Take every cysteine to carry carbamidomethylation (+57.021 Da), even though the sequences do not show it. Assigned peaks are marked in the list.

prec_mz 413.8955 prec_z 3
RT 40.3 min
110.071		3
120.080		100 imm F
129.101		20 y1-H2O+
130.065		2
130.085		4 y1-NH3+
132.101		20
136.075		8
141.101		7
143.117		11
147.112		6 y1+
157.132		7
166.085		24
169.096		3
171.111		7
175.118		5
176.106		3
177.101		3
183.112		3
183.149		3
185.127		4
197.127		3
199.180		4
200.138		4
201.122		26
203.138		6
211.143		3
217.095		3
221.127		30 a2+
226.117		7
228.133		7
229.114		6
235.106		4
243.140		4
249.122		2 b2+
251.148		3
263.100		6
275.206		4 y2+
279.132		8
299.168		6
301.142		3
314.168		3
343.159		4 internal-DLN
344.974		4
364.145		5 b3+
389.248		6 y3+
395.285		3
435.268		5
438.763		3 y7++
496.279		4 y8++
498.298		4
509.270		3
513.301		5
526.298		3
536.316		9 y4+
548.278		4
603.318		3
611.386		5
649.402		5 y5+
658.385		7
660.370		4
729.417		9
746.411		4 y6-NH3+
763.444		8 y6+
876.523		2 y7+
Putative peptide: TFDLNLFNKK (confidence 99%)
Mods: none | Chemical formula: C58H90N14O16 | Calculated mass: 1238.6659 Da | Neutral mass: 1238.665 Da | Order not shown by the fragments: T1-F2

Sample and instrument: The sample: organism: human gut metagenome; material: feces (ex vivo cultured gut microbiota). The sample was digested using trypsin. MS/MS on Orbitrap Exploris 480, fragmentation by HCD.